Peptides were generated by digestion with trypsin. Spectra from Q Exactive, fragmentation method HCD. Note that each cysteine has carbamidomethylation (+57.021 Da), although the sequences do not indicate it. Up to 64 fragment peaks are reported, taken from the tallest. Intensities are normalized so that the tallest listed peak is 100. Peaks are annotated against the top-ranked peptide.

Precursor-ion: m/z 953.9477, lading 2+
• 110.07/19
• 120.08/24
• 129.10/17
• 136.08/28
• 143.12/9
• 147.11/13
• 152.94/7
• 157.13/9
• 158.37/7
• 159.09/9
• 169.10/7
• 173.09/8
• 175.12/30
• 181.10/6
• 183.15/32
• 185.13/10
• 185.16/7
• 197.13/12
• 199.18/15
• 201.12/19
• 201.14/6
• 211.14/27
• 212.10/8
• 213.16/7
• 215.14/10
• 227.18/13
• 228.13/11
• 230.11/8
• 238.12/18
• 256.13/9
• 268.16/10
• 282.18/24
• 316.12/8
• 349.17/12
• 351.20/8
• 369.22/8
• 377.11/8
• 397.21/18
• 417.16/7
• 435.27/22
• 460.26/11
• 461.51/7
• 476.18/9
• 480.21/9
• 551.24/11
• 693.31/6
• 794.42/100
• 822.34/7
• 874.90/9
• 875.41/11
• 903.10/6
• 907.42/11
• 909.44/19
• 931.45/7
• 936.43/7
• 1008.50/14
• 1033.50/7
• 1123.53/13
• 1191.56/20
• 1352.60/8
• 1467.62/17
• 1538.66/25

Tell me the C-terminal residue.
The residue is arginine (R).

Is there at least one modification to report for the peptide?
No modification to report.

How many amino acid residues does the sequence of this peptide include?
It contains 17 residues.

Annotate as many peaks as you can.
mz,ion
175.12,y1
435.27,y3
794.42,y6
909.44,y7
1008.50,y8
1123.53,y9
1352.60,y11
1467.62,y12
1538.66,y13
874.90,y15++
256.13,b3
369.22,b4
238.12,b3-H2O
351.20,b4-H2O
228.13,a3
282.18,PLA internal
397.21,PLAD internal
120.08,imm(F)
875.41,y15++ isotope

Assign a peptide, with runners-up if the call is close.
GTPLADNDDVDPFDFIR (high)

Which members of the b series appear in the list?
b3 and b4.

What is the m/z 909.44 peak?
That peak, m/z 909.44, is y7: the last 7 residues (DPFDFIR), charge 1+.

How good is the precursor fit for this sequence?
The error is +3.3 ppm relative to the theoretical m/z of 953.9445.

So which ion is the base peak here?
The ion at m/z 794.42 is y6, corresponding to the last 6 residues (PFDFIR), charge 1+.